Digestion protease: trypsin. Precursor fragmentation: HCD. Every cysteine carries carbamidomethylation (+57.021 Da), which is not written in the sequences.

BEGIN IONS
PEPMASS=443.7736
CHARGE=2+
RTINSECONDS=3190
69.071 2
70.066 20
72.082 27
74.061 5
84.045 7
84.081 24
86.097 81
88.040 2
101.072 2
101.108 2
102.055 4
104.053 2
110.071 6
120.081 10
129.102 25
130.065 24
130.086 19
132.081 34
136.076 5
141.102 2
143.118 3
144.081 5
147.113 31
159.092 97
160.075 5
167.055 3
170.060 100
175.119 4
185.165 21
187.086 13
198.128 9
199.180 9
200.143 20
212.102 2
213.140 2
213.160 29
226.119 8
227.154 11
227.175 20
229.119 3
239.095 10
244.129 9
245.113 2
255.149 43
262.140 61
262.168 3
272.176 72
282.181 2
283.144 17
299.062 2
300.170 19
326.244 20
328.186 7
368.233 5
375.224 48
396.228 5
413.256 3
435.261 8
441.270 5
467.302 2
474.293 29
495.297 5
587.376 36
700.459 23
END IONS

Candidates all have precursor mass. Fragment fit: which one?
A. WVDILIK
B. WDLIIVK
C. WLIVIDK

It is C, WLIVIDK. The b and y ions that match come to 2 for A, 2 for B and 8 for C.

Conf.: 0.99
Ion assignments: 159.092 [immonium W]; 86.097 [immonium L/I]; 272.176 [a2]; 262.140 [y2]; 375.224 [y3]; 587.376 [y5]; 147.113 [y1]; 474.293 [y4]; 213.160 [int(IV)]; 72.082 [immonium V]; 129.102 [y1-H2O]; 84.081 [immonium K-NH3]; 700.459 [y6]; 185.165 [int(IV-CO)]; 227.175 [int(LI)]; 326.244 [int(LIV)]; 130.086 [y1-NH3]; 300.170 [b2]; 244.129 [y2-H2O]; 199.180 [int(LI-CO)]; 435.261 [precursor-NH3^2]; 328.186 [int(VID)]; 441.270 [int(IVID)]; 413.256 [b3]; 229.119 [int(ID)]; 88.040 [immonium D]; 101.108 [immonium K]; 245.113 [y2-NH3]